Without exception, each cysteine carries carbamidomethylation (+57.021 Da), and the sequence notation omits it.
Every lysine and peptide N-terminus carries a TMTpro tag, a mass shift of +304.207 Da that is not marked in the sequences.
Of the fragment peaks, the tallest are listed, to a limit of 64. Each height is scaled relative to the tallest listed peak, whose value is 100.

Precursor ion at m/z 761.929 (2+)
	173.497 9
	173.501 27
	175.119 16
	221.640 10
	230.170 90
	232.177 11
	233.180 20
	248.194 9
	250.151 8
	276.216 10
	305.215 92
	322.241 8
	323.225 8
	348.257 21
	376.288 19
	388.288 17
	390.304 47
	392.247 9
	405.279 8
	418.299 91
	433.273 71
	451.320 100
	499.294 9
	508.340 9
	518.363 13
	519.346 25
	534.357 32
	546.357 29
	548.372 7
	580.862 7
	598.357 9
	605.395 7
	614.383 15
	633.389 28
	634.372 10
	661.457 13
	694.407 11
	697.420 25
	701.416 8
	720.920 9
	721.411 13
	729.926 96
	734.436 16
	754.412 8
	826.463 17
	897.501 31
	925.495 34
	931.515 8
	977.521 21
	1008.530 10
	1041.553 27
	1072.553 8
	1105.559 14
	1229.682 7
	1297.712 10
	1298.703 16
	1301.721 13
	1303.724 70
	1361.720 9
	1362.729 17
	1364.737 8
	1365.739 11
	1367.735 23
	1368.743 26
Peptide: LSESTSYK
P(correct): 90%
Modified residues: only the fixed ones | Molecular formula: C55[13C]14H113N11[15N]4O22 | Calculated mass: 1521.8536 Da | Protein: Fibronectin type III domain containing 3a (Fndc3a, A0A8I6AXU9) | Protein positions: 1033-1040 | Observed mass: 1521.843 Da
Assignments: tag ion at 305.215 | a1 at 390.304 | b1 at 418.299 | y1 at 451.320 | y2 at 614.383 | b3 at 634.372 | y3 at 701.416 | b4 at 721.411 | b7 at 1072.553

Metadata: Biological source: Rattus norvegicus. The sample: material: whole brain. For digestion, trypsin was used. Tandem mass spectra were obtained on Orbitrap Fusion by means of HCD fragmentation.